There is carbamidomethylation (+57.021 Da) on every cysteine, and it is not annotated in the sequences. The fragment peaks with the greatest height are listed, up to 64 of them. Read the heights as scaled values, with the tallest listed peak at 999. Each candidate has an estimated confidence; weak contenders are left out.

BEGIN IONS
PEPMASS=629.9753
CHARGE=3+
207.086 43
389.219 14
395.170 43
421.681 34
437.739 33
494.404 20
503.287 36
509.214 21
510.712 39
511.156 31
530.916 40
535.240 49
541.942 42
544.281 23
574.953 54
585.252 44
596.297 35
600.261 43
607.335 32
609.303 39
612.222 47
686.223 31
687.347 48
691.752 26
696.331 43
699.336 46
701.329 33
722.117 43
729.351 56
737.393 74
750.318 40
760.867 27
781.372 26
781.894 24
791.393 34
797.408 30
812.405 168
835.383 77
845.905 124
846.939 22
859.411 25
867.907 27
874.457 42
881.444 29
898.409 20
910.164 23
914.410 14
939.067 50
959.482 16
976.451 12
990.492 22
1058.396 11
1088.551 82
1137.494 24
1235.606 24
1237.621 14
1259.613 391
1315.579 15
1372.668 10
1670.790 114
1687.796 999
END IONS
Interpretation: TVPAM(+15.99)HFVDHSFQVTR
Posterior probability: 90%
Modifications: oxidation on M5; Formula: C84H126N24O24S; Theoretical neutral mass: 1886.9098 Da; Mass error: -3.0 ppm; Explained intensity: 44%; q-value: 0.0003; Source protein: Zona pellucida-binding protein 2 (Zpbp2, Q6X786); Location: 258-273
Peak assignments: 503.287 is y4; 737.393 is y6; 874.457 is y7; 1088.551 is y9; 1235.606 is y10; 1372.668 is y11; 530.916 is y13+++; 1687.796 is y14; 596.297 is y15+++; 609.303 is y10-H2O++; 1670.790 is y14-NH3; 835.383 is y14-H2O++; 881.444 is b8-H2O; 600.261 is int(PAM(+15.99)HF)

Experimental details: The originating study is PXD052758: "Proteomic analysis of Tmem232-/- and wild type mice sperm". The sample under study is from Mus musculus. Conditions of this sample: material: sperm from caudal epididymis; time: 8 weeks old; multiplexed genotypes: Tmem232 knockout and wild type. Digest: trypsin. Which instrument? timsTOF Pro. Processing: isotope clusters collapsed and converted to charge 1; other peaks left as measured.